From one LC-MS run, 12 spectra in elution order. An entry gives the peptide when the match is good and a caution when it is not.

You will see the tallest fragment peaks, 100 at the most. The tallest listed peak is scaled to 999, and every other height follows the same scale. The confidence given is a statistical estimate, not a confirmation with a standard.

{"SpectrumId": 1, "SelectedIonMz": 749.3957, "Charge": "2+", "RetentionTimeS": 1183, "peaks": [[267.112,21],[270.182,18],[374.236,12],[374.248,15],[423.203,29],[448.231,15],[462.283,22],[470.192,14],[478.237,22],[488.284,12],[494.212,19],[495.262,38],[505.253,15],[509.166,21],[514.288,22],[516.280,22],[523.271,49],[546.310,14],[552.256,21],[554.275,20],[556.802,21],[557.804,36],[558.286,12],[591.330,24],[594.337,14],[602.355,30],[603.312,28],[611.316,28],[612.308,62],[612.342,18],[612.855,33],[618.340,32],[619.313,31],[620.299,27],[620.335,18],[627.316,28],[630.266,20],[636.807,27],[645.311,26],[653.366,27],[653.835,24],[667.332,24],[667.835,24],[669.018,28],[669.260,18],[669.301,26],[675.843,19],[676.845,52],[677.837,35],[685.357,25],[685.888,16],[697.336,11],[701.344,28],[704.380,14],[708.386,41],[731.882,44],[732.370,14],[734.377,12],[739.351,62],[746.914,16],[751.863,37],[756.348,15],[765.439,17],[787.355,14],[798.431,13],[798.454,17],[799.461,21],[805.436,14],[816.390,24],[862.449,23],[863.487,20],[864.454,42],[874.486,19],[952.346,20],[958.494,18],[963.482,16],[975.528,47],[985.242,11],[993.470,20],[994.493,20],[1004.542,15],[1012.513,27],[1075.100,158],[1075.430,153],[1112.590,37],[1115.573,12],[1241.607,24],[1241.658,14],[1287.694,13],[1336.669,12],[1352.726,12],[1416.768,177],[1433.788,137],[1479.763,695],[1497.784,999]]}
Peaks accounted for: 374.236 y(3)+ +NLK, 488.284 y(4)+ +N, 862.449 y(7)+ +NM(+15.99)L, 975.528 y(8)+ +L, 1112.590 y(9)+ +H, 556.802 y(9)++, 1241.607 y(10)+ +E, 685.357 y(11)++ +K, 523.271 b(4)+, 798.454 y(7)-CH4SO+, 958.494 y(8)-NH3+, 612.308 y(10)-H2O++, 1352.726 y(11)-NH3+, 653.366 y(11)-CH4SO++, 676.845 y(11)-NH3++, 505.253 b(4)-H2O+, 618.340 b(5)-H2O+, 619.313 b(5)-NH3+, 732.370 b(6)-H2O+, 993.470 b(8)-NH3+, 554.275 b(9)-NH3++, 667.332 b(11)-H2O++, 667.835 b(11)-NH3++, 1497.784 precursor+
Interpretation: QKEHLNM(+15.99)LNNLK
Confidence: 0.90
Modified residues: oxidation on M7 | Precursor mass error: -0.1 ppm | Intensity explained: 37% | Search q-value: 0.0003 | Measured neutral mass: 1496.777 Da

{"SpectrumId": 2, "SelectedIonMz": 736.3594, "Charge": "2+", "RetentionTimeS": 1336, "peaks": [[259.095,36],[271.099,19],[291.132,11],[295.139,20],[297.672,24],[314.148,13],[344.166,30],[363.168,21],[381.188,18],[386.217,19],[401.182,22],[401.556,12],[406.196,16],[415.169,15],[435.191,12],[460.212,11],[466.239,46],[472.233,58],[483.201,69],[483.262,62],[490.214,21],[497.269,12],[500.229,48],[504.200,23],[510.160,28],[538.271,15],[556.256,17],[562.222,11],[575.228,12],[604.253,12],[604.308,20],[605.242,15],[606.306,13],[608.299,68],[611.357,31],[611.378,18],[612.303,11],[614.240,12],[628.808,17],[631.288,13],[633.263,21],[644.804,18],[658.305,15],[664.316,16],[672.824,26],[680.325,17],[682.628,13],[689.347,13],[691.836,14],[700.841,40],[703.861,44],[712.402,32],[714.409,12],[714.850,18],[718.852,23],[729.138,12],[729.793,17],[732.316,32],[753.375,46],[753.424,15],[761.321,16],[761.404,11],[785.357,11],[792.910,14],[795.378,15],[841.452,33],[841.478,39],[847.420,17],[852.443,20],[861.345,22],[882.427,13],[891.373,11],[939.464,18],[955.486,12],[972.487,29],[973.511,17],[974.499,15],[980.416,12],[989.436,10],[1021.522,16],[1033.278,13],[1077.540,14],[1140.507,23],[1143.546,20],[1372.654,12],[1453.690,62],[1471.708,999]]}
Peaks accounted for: 386.217 y(4)+, 483.262 y(5)+ +P, 611.357 y(6)+ +K, 712.402 y(7)+ +T, 841.452 y(8)+ +E, 972.487 y(9)+ +M, 608.299 y(11)++ +GW, 700.841 y(13)++ +GQ, 314.148 b(4)+, 500.229 b(5)+ +W, 861.345 b(8)+ +MET, 989.436 b(9)+ +K, 1143.546 b(11)+ +PG, 466.239 y(5)-NH3+, 691.836 y(13)-H2O++, 483.201 b(5)-NH3+, 614.240 b(6)-NH3+, 472.233 a(5)+, 1471.708 precursor+
Interpretation: AGQGWMETKPGPGR
Confidence: 0.99
Modified residues: none | Precursor mass error: +0.3 ppm | Intensity explained: 56% | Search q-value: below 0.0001 | Measured neutral mass: 1470.704 Da

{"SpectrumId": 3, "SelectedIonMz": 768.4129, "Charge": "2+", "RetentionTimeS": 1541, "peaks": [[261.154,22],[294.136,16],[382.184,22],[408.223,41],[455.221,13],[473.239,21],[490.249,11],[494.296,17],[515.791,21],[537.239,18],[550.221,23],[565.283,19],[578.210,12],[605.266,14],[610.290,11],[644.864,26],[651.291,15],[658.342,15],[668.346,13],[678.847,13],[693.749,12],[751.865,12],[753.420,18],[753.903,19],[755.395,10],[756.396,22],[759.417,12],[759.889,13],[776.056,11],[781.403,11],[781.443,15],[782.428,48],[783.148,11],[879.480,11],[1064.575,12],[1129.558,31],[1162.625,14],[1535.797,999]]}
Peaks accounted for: 490.249 y(4)+, 658.342 y(6)+ +PA, 755.395 y(7)+ +P, 668.346 b(7)+, 781.443 b(8)+ +L, 759.417 precursor-H2O++, 759.889 precursor-NH3++
Interpretation: SVRPGNGLPPADLDK
Confidence: 0.90
Modified residues: none | Precursor mass error: +0.6 ppm | Intensity explained: 5% | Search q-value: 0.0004 | Measured neutral mass: 1534.811 Da

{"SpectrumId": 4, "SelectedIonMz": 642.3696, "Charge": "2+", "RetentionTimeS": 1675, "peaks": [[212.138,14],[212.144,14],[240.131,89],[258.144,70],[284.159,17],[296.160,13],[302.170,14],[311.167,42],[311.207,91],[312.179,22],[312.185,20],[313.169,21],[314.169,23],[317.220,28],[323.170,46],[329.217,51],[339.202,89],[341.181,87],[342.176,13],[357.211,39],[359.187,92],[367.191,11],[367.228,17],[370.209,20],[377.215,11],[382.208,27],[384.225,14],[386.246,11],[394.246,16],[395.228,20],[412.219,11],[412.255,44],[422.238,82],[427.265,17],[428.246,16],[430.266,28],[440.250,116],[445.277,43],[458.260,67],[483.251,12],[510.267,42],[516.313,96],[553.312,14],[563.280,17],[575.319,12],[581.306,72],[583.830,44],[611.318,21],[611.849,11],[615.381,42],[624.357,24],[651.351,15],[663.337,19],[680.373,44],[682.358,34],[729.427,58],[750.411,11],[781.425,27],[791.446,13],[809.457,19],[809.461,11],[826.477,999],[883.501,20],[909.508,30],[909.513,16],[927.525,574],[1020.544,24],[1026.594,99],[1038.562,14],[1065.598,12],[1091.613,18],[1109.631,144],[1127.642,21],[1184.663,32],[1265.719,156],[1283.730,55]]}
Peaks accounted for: 317.220 y(3)+ +AVK, 445.277 y(4)+ +Q, 516.313 y(5)+ +A, 615.381 y(6)+ +V, 729.427 y(7)+ +N, 826.477 y(8)+ +P, 927.525 y(9)+ +T, 1026.594 y(10)+ +V, 1127.642 y(11)+ +T, 1184.663 y(12)+ +G, 258.144 b(3)+ +VGT, 357.211 b(4)+ +V, 458.260 b(5)+ +T, 1038.562 b(11)+, 427.265 y(4)-H2O+, 428.246 y(4)-NH3+, 809.457 y(8)-NH3+, 909.513 y(9)-H2O+, 1109.631 y(11)-H2O+, 583.830 y(12)-H2O++, 240.131 b(3)-H2O+, 339.202 b(4)-H2O+, 440.250 b(5)-H2O+, 651.351 b(7)-H2O+, 750.411 b(8)-H2O+, 1020.544 b(11)-H2O+, 329.217 a(4)+, 430.266 a(5)+, 1283.730 precursor+, 284.159 internal TVT-H2O, 302.170 internal TVT, 370.209 internal VAQA, 382.208 internal PNVA, 412.219 internal VTPN, 510.267 internal PNVAQ, 581.306 internal PNVAQA
Interpretation: VGTVTPNVAQAVK
Confidence: 0.99
Modified residues: none | Precursor mass error: +0.1 ppm | Intensity explained: 72% | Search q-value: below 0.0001 | Measured neutral mass: 1282.725 Da

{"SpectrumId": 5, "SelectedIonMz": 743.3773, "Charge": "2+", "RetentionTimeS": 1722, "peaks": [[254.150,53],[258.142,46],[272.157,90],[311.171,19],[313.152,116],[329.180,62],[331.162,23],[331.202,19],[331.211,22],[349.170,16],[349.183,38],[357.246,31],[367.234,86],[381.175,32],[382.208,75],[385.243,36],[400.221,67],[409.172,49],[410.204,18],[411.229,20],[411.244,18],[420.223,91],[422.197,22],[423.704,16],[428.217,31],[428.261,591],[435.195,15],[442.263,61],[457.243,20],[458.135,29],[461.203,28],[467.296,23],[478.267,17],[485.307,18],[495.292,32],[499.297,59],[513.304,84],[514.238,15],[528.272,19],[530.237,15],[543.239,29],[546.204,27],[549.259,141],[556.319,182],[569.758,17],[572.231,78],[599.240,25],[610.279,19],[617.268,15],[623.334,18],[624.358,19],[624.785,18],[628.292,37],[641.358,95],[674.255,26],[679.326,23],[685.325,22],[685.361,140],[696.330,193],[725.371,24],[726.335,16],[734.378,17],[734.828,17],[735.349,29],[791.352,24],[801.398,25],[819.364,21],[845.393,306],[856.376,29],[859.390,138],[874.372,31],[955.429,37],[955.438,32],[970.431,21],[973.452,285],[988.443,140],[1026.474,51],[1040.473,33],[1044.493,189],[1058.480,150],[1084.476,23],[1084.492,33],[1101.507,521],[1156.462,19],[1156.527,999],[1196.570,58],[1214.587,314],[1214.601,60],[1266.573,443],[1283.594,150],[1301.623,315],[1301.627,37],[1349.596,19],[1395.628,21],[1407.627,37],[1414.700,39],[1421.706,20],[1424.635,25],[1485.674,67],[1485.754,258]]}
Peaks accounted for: 331.211 y(3)+ +GVR, 428.261 y(4)+ +P, 499.297 y(5)+ +A, 556.319 y(6)+ +G, 685.361 y(7)+ +E, 845.393 y(8)+ +C(+57.02), 973.452 y(9)+ +Q, 1044.493 y(10)+ +A, 1101.507 y(11)+ +G, 1214.601 y(12)+ +L, 1301.627 y(13)+ +S, 1414.700 y(14)+ +I, 272.157 b(3)+ +AIS, 385.243 b(4)+ +L, 442.263 b(5)+ +G, 513.304 b(6)+ +A, 641.358 b(7)+ +Q, 801.398 b(8)+ +C(+57.02), 1058.480 b(11)+ +EGA, 411.229 y(4)-NH3+, 955.438 y(9)-H2O+, 1026.474 y(10)-H2O+, 514.238 y(10)-NH3++, 1084.476 y(11)-NH3+, 1196.570 y(12)-H2O+, 1283.594 y(13)-H2O+, 254.150 b(3)-H2O+, 367.234 b(4)-H2O+, 495.292 b(6)-H2O+, 970.431 b(10)-NH3+, 1040.473 b(11)-H2O+, 357.246 a(4)+, 485.307 a(6)+, 734.378 precursor-H2O++, 1485.754 precursor+, 258.142 internal SLG, 329.180 internal SLGA
Interpretation: AISLGAQC(+57.02)EGAPGVR
Confidence: 0.99
Modified residues: carbamidomethylation on C8 | Precursor mass error: -0.3 ppm | Intensity explained: 48% | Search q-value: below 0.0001 | Measured neutral mass: 1484.740 Da
Probably mixed in: TTQPAEYFEASSR, charge 2, m/z 743.84; its peaks: 331.162 b(3)+, 349.183 y(3)+, 549.259 y(5)+, 628.292 b(6)+, 696.330 y(6)+, 791.352 b(7)+, 859.390 y(7)+, 1156.527 y(10)+

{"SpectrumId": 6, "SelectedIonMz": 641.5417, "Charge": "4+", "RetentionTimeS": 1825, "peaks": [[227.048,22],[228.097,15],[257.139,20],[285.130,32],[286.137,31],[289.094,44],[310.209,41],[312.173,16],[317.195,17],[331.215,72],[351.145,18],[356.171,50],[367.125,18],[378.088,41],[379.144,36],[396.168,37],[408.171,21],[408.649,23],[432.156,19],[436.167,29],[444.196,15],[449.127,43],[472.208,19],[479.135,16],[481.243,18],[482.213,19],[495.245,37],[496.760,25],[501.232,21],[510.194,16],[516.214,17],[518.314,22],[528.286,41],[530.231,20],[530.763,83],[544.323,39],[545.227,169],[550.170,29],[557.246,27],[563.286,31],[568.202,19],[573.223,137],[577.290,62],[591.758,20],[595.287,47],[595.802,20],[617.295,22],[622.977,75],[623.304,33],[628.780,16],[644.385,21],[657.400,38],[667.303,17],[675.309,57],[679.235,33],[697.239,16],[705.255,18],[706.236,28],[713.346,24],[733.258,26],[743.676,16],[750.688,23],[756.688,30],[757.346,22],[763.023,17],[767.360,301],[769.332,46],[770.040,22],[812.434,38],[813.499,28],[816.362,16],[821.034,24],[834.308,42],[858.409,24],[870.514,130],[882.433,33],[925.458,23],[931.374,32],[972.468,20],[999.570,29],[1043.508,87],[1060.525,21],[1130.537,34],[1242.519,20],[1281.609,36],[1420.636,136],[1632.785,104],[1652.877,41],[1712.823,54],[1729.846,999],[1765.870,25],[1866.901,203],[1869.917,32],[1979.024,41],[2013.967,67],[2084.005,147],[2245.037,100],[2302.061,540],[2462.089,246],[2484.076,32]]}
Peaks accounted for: 331.215 y(2)+ +RR, 644.385 y(5)+ +VVD, 495.245 y(8)++ +C(+57.02)GQ, 1060.525 y(9)+ +A, 530.763 y(9)++, 595.287 y(10)++ +E, 675.309 y(11)++ +C(+57.02), 1420.636 y(12)+ +A, 767.360 y(13)++ +L, 1632.785 y(14)+ +V, 1729.846 y(15)+ +P, 577.290 y(15)+++, 1866.901 y(16)+ +H, 622.977 y(16)+++, 2013.967 y(17)+ +F, 2245.037 y(19)+ +C(+57.02)A, 2302.061 y(20)+ +G, 2462.089 y(21)+ +C(+57.02), 479.135 b(4)+, 550.170 b(5)+ +A, 697.239 b(6)+ +F, 834.308 b(7)+ +H, 528.286 y(4)-NH3+, 812.434 y(7)-NH3+, 972.468 y(8)-NH3+, 1043.508 y(9)-NH3+, 1712.823 y(15)-NH3+, 925.458 y(16)-NH3++, 679.235 b(6)-H2O+, 408.649 b(7)-H2O++, 289.094 internal GC(+57.02)A, 310.209 internal PVL, 356.171 internal AFH, 378.088 internal C(+57.02)GC(+57.02), 379.144 internal C(+57.02)AF, 432.156 internal AC(+57.02)EA, 436.167 internal GC(+57.02)AF, 449.127 internal C(+57.02)GC(+57.02)A
Interpretation: TC(+57.02)GC(+57.02)AFHPVLAC(+57.02)EAC(+57.02)GQVVDRR
Confidence: 0.99
Modified residues: carbamidomethylation on C2, carbamidomethylation on C4, carbamidomethylation on C12 and carbamidomethylation on C15 | Precursor mass error: +1.1 ppm | Intensity explained: 66% | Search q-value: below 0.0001 | Measured neutral mass: 2562.138 Da

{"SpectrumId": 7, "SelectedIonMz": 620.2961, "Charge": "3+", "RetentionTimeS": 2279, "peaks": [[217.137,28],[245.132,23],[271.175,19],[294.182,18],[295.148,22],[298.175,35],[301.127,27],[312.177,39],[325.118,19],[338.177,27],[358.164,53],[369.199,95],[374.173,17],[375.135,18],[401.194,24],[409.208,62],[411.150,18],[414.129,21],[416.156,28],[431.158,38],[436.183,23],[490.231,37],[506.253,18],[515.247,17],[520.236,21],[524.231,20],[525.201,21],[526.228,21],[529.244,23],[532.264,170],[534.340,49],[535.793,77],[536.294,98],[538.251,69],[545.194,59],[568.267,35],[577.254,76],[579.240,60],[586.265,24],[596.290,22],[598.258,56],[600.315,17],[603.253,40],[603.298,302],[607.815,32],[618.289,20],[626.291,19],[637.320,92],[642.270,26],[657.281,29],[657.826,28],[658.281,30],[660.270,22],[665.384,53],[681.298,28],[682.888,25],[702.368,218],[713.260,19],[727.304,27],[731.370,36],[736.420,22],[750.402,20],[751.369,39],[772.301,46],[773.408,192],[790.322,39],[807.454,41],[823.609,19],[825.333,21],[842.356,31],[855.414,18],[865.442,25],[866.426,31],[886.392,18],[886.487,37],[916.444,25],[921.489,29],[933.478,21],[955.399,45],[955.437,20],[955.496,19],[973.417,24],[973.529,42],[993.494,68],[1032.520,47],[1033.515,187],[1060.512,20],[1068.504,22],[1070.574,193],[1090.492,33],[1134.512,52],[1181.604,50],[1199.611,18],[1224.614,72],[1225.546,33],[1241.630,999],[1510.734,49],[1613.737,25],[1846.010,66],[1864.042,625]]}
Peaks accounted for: 312.177 y(2)+ +HR, 369.199 y(3)+ +G, 532.264 y(4)+ +Y, 603.298 y(5)+ +A, 702.368 y(6)+ +V, 773.408 y(7)+ +A, 886.487 y(8)+ +I, 973.529 y(9)+ +S, 1070.574 y(10)+ +P, 535.793 y(10)++, 1199.611 y(11)+ +E, 600.315 y(11)++, 657.826 y(12)++ +D, 245.132 b(2)+ +ML, 660.270 b(5)+ +NWD, 886.392 b(7)+ +EP, 973.417 b(8)+ +S, 295.148 y(2)-NH3+, 586.265 y(5)-NH3+, 955.496 y(9)-H2O+, 1181.604 y(11)-H2O+, 855.414 y(15)-H2O++, 642.270 b(5)-H2O+, 772.301 b(6)-NH3+, 955.399 b(8)-H2O+, 217.137 a(2)+, 298.175 internal PSI, 416.156 internal NWD, 431.158 internal WDE, 529.244 internal LNWD, 536.294 y(10)++ 13C
Interpretation: MLNWDEPSIAVAYGHR
Confidence: 0.90
Modified residues: none | Precursor mass error: -9.0 ppm | Intensity explained: 33% | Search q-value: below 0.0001 | Measured neutral mass: 1857.866 Da

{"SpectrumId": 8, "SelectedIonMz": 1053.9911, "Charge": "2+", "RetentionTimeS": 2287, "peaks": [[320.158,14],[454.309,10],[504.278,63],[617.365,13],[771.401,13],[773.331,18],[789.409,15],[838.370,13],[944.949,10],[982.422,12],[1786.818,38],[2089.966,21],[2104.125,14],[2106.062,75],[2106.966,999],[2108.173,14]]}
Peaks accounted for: 773.331 y(6)+, 320.158 b(3)+ +YGV, 504.278 b(5)+ +LA, 617.365 b(6)+ +L, 789.409 b(8)+ +GD, 771.401 b(8)-H2O+, 2106.966 precursor+
Interpretation: YGVLALGDSSYAHYC(+57.02)AFGR
Confidence: 0.90
Modified residues: carbamidomethylation on C15 | Precursor mass error: +2.2 ppm | Intensity explained: 85% | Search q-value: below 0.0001 | Measured neutral mass: 2105.968 Da

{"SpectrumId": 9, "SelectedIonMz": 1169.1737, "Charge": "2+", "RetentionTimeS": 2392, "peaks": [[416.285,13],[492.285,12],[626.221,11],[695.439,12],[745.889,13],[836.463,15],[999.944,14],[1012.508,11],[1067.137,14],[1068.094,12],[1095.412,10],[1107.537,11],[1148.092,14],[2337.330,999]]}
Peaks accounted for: 416.285 y(4)+, 836.463 b(8)+, 2337.330 precursor+
Interpretation: VHLSLTANPSHLEIVNPVVIGK
Confidence: 0.60
Competing matches: something else 0.40
Measured neutral mass: 2336.333 Da

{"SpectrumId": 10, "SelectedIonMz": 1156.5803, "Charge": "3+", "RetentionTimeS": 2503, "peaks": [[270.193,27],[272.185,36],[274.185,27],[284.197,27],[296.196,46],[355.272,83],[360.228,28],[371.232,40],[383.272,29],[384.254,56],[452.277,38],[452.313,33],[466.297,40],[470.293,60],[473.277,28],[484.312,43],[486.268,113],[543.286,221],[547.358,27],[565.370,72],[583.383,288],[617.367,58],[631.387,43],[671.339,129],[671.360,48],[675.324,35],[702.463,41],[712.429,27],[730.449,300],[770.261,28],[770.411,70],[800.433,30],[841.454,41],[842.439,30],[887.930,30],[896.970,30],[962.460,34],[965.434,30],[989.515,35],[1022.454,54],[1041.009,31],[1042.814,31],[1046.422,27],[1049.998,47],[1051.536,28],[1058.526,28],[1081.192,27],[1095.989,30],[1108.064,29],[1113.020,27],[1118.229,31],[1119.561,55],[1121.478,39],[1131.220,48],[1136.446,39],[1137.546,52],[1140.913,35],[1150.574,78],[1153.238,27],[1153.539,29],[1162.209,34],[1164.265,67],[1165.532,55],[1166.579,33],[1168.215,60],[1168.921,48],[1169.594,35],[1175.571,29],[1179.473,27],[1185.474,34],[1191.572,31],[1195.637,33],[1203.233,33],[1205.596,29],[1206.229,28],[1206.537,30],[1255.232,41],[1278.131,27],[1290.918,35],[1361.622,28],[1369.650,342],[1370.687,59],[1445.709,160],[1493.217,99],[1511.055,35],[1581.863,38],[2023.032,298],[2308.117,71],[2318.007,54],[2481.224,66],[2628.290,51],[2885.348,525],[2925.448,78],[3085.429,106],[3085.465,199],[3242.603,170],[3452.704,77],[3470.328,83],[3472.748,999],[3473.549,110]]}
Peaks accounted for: 274.185 y(2)+ +VR, 486.268 y(4)+ +PD, 543.286 y(5)+ +G, 671.339 y(6)+ +Q, 770.411 y(7)+ +V, 841.454 y(8)+ +A, 1445.709 y(14)+, 887.930 y(17)++ +VET, 1369.650 y(26)++, 2885.348 y(27)+ +F, 3085.465 y(29)+ +TV, 1081.192 y(31)+++ +GV, 284.197 b(3)+ +ILG, 383.272 b(4)+ +V, 484.312 b(5)+ +T, 583.383 b(6)+ +V, 730.449 b(7)+ +F, 896.970 b(17)++, 2023.032 b(19)+ +ET, 2925.448 b(28)+, 1041.009 y(20)-NH3++, 466.297 b(5)-H2O+, 565.370 b(6)-H2O+, 712.429 b(7)-H2O+, 1051.536 b(20)-H2O++, 355.272 a(4)+, 1150.574 precursor-H2O+++
Interpretation: ILGVTVFPNADDKPPEVETPDSSAFAVQGPDVR
Confidence: 0.90
Modified residues: none | Precursor mass error: -1.9 ppm | Intensity explained: 44% | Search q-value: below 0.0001 | Measured neutral mass: 3466.719 Da

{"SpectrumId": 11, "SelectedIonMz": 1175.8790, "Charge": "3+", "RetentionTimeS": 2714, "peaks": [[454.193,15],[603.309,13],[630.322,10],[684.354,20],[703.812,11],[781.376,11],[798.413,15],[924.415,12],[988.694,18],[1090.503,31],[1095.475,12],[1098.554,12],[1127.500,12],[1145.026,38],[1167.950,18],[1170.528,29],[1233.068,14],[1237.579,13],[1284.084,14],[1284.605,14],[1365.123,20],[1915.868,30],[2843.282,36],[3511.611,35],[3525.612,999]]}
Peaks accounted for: 603.309 y(6)+, 1915.868 y(18)+, 1145.026 y(21)++ +PYL, 684.354 b(7)+, 798.413 b(8)+ +N, 1090.503 b(10)+ +YE, 1237.579 b(11)+ +F, 781.376 b(8)-NH3+, 3525.612 precursor+
Interpretation: GADVVELNYEFPYLAHATMEPMNC(+57.02)VAAVDGNK
Confidence: 0.60
Competing matches: something else 0.40
Measured neutral mass: 3524.615 Da

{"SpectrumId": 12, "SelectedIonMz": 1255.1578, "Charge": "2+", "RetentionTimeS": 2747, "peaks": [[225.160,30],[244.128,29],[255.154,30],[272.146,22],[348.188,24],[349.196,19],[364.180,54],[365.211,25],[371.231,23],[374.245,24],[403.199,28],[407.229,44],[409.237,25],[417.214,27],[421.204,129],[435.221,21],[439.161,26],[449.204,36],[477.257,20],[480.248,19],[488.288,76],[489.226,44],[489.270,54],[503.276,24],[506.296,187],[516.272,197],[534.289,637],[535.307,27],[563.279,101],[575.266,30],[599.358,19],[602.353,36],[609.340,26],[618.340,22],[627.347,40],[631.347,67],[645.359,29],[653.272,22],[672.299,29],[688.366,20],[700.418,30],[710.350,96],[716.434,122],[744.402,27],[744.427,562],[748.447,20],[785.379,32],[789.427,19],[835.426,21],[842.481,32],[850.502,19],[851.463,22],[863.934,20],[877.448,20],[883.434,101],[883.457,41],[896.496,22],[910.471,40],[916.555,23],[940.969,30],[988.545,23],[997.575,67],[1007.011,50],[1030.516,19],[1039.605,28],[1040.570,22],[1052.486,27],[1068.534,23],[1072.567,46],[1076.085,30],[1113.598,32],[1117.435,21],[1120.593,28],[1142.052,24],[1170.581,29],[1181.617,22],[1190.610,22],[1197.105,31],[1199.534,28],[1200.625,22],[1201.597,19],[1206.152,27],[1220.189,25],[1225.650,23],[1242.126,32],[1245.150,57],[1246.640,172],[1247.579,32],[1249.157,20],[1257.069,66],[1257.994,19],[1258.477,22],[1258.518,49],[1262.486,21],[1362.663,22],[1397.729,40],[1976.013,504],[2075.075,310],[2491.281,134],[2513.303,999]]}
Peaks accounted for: 348.188 y(3)+ +NSK, 563.279 y(5)+ +SQ, 710.350 y(6)+ +F, 910.471 y(8)+ +SL, 1397.729 y(13)+, 883.434 y(17)++, 1976.013 y(19)+ +PI, 2075.075 y(20)+ +V, 435.221 b(4)+, 534.289 b(5)+ +V, 631.347 b(6)+ +P, 744.427 b(7)+ +I, 997.575 b(10)+ +PGV, 1181.617 y(11)-H2O+, 417.214 b(4)-H2O+, 516.272 b(5)-H2O+, 407.229 a(4)+, 506.296 a(5)+, 716.434 a(7)+, 1246.640 precursor-NH3++
Interpretation: LGTYVPIPGVDPTAFASLFSQNSK
Confidence: 0.90
Modified residues: none | Precursor mass error: +4.4 ppm | Intensity explained: 49% | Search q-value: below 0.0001 | Measured neutral mass: 2508.301 Da

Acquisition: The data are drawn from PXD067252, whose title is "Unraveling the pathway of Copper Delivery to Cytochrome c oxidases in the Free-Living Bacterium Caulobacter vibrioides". This one is from Caulobacter vibrioides NA1000. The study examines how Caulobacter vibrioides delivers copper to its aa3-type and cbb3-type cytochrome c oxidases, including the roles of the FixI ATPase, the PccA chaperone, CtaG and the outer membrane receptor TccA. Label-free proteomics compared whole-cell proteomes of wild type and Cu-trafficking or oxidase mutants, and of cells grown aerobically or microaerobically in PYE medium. Conditions of this sample: strain: NA1000; material: whole cells. Proteins were proteolysed with trypsin. Spectra from timsTOF Pro.